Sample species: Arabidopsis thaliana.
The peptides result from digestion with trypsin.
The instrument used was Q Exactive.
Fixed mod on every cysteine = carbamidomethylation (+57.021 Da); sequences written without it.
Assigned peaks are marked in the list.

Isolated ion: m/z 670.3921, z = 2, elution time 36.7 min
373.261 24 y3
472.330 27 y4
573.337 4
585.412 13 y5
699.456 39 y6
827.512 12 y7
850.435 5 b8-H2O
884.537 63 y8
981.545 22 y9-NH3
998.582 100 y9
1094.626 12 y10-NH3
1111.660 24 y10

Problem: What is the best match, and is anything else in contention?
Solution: DLLNGQNIVVVR
Probability: 0.99

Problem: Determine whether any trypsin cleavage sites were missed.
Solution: It has none.